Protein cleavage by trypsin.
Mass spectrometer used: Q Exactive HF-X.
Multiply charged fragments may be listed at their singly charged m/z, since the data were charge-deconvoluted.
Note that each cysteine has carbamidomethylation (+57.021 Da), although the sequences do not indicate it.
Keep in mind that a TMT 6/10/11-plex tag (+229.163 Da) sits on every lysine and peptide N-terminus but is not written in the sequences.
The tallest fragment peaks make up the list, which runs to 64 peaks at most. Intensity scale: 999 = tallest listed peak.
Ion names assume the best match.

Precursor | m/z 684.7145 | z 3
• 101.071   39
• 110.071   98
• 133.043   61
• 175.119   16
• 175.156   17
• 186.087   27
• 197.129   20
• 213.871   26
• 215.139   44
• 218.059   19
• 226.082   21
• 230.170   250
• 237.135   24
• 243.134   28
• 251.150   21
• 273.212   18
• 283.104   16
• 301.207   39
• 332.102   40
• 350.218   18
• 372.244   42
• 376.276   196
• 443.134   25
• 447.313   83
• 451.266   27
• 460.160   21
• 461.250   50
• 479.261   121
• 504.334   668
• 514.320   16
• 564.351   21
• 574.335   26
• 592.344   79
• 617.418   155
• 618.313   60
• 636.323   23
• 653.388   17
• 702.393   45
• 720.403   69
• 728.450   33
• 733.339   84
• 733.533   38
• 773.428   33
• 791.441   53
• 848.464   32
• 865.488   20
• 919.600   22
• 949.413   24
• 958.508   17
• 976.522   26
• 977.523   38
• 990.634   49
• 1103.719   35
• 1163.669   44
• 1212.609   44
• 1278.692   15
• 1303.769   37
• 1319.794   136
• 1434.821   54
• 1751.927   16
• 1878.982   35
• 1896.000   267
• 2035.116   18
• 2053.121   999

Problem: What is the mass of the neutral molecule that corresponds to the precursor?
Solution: It is 2051.122 Da, since (m/z − 1.00728) × 3 gives that value.

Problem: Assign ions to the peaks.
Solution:
mz,ion
376.276,y1 +K
733.533,y2 +K
919.600,y4 +GE
990.634,y5 +A
1103.719,y6 +I
1319.794,y8 +SE
1434.821,y9 +N[+0.9840]
1751.927,y12 +AMD
301.207,b1 +A
372.244,b2 +A
618.313,b4 +MD
733.339,b5 +N[+0.9840]
949.413,b7 +SE
273.212,a1
230.170,whole tag

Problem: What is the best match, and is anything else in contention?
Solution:
1) AAMDN[+0.9840]SEIAGEKK (secure)

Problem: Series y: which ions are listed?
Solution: y1, y2, y4, y5, y6, y8, y9 and y12.

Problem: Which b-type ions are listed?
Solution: b1, b2, b4, b5 and b7.

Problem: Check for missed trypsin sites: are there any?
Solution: Cleavage was missed after K12, for a total of 1.

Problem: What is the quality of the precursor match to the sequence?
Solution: We calculate m/z 684.7132, so the error is +1.9 ppm.